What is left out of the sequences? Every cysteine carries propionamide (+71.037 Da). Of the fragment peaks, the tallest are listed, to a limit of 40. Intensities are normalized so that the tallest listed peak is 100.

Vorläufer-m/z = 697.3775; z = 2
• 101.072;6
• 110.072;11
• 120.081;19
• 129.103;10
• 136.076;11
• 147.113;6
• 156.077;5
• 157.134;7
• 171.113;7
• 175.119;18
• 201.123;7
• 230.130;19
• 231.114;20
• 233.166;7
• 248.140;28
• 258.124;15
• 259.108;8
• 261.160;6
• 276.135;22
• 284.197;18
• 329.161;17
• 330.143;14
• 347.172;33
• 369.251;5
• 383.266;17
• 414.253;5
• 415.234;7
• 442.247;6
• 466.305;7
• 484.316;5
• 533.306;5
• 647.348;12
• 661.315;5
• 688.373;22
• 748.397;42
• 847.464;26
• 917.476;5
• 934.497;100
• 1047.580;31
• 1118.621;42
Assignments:
175.12,y1
533.31,y5
647.35,y6
748.40,y7
847.46,y8
934.50,y9
1047.58,y10
1118.62,y11
276.14,b2
347.17,b3
415.23,y8-H2O++
917.48,y9-NH3
258.12,b2-H2O
259.11,b2-NH3
329.16,b3-H2O
330.14,b3-NH3
442.25,b4-H2O
101.07,a1
248.14,a2
688.37,prec-H2O++
201.12,IS internal
120.08,imm. F
Ranking: {"QFAISVTNSGTIR": 0.99}
Calculated monoisotopic mass: 1392.7361 Da
Explained intensity: 74%
Bonds covered: 8 of 12
Measured neutral mass: 1392.740 Da
Residues whose order the peaks leave open: Q1-F2, S9-I12

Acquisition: Protease used: trypsin. What were the spectra measured on? Q Exactive.